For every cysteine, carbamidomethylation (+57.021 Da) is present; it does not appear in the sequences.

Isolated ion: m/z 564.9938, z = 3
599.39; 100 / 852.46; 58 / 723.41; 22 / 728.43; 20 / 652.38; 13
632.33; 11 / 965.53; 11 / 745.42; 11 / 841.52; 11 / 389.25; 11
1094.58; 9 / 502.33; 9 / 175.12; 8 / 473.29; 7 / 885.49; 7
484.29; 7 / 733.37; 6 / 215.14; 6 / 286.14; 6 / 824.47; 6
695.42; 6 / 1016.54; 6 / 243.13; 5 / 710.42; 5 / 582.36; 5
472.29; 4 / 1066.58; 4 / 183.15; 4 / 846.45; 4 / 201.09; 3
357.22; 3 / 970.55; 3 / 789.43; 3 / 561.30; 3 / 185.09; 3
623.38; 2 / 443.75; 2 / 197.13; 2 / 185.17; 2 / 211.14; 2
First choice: LVRDPAAELEPLTLR
How sure: secure, 99%
Modifications: none
Chemical formula: C75H129N21O23
Monoisotopic mass: 1691.9570 Da
Bond coverage: 9 of 14
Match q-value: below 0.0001
Species: Sordaria macrospora
Neutral mass: 1691.960 Da
Order taken from the database: L1-D4, P5-A6, T13-L14
Fragment annotation:
175.12 → y1
183.15 → internal PL-CO
185.17 → a2
197.13 → internal LT-H2O
201.09 → internal AE
211.14 → internal PL
215.14 → internal LT
243.13 → internal EL
389.25 → y3
484.29 → b4
502.33 → y4
582.36 → y5-NH3
599.39 → y5
652.38 → b6
695.42 → a7
710.42 → y6-H2O
723.41 → b7
728.43 → y6
824.47 → a8
841.52 → y7
852.46 → b8
965.53 → b9
970.55 → y8
1094.58 → b10

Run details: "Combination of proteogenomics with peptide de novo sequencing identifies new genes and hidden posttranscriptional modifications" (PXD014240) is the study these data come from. Source organism: Sordaria macrospora. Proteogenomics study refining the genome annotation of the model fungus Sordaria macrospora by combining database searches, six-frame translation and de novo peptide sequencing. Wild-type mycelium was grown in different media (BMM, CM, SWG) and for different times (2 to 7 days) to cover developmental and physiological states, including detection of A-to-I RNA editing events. The proteins were cleaved with trypsin.